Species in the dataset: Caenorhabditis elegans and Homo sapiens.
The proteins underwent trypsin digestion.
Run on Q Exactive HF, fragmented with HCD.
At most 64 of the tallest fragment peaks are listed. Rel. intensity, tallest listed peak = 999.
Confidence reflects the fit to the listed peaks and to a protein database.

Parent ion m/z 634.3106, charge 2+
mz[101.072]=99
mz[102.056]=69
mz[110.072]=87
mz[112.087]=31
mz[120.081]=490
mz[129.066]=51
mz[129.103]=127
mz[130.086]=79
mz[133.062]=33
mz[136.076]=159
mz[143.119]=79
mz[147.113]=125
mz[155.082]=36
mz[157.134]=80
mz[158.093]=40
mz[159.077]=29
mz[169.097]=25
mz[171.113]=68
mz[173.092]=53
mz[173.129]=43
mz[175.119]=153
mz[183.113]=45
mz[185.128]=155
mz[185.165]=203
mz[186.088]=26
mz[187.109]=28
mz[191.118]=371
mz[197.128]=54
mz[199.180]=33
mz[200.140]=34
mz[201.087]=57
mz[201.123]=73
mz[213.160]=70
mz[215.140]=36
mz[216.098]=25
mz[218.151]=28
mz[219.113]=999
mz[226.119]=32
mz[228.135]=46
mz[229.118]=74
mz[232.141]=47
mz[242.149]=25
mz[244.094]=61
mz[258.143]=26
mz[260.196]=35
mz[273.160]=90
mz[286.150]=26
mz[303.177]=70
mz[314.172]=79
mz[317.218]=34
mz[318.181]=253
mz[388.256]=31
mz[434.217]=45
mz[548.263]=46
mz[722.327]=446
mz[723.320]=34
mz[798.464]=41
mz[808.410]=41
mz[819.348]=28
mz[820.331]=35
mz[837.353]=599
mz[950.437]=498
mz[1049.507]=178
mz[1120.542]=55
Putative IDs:
1) FAVIDSSNMAGR | firm, 99%
Mods: none
Precursor mass error: +3.1 ppm
Cleavages seen: 10 of 11
Protein match: Chromatin target of PRMT1 protein C-terminal domain-containing protein (aly-3, Q21559)
Species: Caenorhabditis elegans
Neutral mass: 1266.607 Da
Stretches of unproven order: none
Ion assignments:
y1	175.119
y2	232.141
y3	303.177
y4	434.217
y5	548.263
y7	722.327
y8	837.353
y9	950.437
y10	1049.507
y11	1120.542
b2	219.113
b3	318.181
y1-NH3	158.093
y3-NH3	286.150
y8-H2O	819.348
y8-NH3	820.331
a2	191.118
AG-CO internal	101.072
AG internal	129.066
AV-CO internal	143.119
AV internal	171.113
VI-CO internal	185.165
ID-CO internal	201.123
VI internal	213.160
ID internal	229.118
imm R-NH3	112.087
imm F	120.081